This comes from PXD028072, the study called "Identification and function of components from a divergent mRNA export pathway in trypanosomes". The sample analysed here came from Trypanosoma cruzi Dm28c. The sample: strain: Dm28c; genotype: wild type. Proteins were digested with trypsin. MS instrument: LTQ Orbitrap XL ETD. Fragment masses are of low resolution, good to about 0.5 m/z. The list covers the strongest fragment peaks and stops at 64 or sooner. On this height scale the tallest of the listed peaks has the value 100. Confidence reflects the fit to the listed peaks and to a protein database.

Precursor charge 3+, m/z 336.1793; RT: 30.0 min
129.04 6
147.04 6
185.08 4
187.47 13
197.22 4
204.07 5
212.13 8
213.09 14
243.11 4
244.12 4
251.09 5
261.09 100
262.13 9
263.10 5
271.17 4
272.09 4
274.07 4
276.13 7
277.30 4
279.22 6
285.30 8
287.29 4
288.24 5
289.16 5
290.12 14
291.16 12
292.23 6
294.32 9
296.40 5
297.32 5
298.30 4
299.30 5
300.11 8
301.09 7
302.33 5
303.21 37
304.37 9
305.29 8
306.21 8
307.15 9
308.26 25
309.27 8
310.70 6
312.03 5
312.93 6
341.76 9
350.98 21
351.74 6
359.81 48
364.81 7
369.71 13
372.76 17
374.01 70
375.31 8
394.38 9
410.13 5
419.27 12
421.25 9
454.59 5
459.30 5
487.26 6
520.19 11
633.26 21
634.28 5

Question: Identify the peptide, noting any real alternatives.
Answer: DM(ox)KELLGGK (confidence 99%)

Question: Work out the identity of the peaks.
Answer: 147.04 = y1, 204.07 = y2, 261.09 = y3, 487.26 = y5, 372.76 = y7²⁺, 520.19 = b4, 633.26 = b5, 374.01 = b6²⁺ or y4, 634.28 = b5 isotope

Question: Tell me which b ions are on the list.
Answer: b4 and b5.

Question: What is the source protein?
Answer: pyruvate, phosphate dikinase (TCDM_00696, V5BBD4), residues 20 to 28.